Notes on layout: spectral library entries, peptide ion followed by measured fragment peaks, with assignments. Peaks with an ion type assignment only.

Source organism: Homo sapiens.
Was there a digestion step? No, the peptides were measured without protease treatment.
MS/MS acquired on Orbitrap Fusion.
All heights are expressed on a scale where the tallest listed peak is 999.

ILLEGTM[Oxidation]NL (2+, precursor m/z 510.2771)
86.0962 999 immonium L/I
87.0553 58 immonium N
132.1021 114 y1
199.1807 380 a2
215.1392 26 internal-LE-CO
227.1758 341 b2
229.1186 38 y2-NH3
243.1343 52 internal-LE
246.1451 104 y2
262.0862 31 internal-M[Oxidation]N
306.1125 20 internal-GTM[Oxidation]
340.2599 93 b3
356.2188 24 internal-LLE
376.1548 31 y3-NH3
393.1811 61 y3
420.1550 20 internal-GTM[Oxidation]N
469.3024 127 b4
478.2768 32 precursor-CH4SO++
494.2286 20 y4
533.2393 27 y5-H2O
534.2244 24 y5-NH3
551.2506 101 y5
609.3618 52 b6-H2O
627.3715 42 b6
662.2811 27 y6-H2O
663.2666 65 y6-NH3
680.2926 138 y6
756.3963 49 b7-H2O
774.4065 111 b7
776.3571 47 y7-NH3
793.3762 200 y7
860.4565 19 a8
870.4361 21 b8-H2O
871.4252 39 b8-NH3
888.4491 309 b8
889.4368 541 y8-NH3
906.4590 26 y8
1019.5447 395 precursor
Match probability: 99%

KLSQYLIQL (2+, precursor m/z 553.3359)
84.0447 115 immonium Q-NH3
84.0811 122 immonium K-NH3
86.0969 594 immonium L/I
101.0715 129 immonium Q
132.1030 175 y1
136.0765 118 immonium Y
216.0997 58 internal-SQ
242.1519 307 y2-H2O
242.1886 36 b2
243.1359 165 y2-NH3
260.1625 222 y2
277.1567 17 internal-YL
292.1315 16 internal-QY
329.2202 16 b3
373.2477 58 y3
379.1647 69 internal-SQY
405.2166 15 internal-QYL
440.2542 19 b4-NH3
457.2812 43 b4
478.7857 15 b8-H2O++
479.2778 17 b8-NH3++
492.2491 63 internal-LSQY
592.3530 39 a5
602.3330 18 b5-H2O
603.3179 16 b5-NH3
620.3455 172 b5
649.3999 16 y5
705.4348 70 a6
715.4191 198 b6-H2O
716.4058 37 b6-NH3
733.4296 619 b6
818.5209 49 a7
828.5022 22 b7-H2O
829.4888 16 b7-NH3
846.5149 999 b7
974.5745 530 b8
1105.6685 566 precursor
Match probability: 99%

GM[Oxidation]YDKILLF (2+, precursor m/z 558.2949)
84.0811 58 immonium K-NH3
86.0969 539 immonium L/I
120.0814 316 immonium F
136.0765 95 immonium Y
141.0665 32 b2-CH4SO
166.0872 417 y1
199.1817 42 internal-IL-CO
205.0656 123 b2
227.1774 56 internal-IL
261.1619 49 y2-H2O
279.1726 236 y2
368.1292 36 b3
407.1949 29 internal-YDK
419.2159 62 b7++
483.1578 44 b4
520.2808 54 internal-YDKI
526.2987 54 precursor-CH4SO++
549.2899 24 precursor-H2O++
611.2524 37 b5
660.3428 58 b6-CH4SO
724.3392 239 b6
773.4254 89 b7-CH4SO
837.4240 653 b7
886.5067 52 b8-CH4SO
911.5309 217 y7
950.5099 999 b8
1115.5883 809 precursor
Match probability: 99%

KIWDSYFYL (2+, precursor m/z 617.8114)
86.0953 92 immonium L/I
120.0803 149 immonium F
132.1013 166 y1
136.0752 610 immonium Y
159.0915 16 immonium W
214.1920 26 a2
295.1647 291 y2
302.1138 32 internal-WD
371.1345 23 internal-WDS-H2O
389.1463 29 internal-WDS
428.2639 28 b3
543.2939 35 b4
608.8026 22 precursor-H2O++
630.3256 22 b5
765.3903 31 a6
793.3873 215 b6
912.4609 80 a7
922.4445 46 b7-H2O
940.4565 999 b7
1075.5210 72 a8
1103.5195 758 b8
1234.6179 162 precursor
Match probability: 99%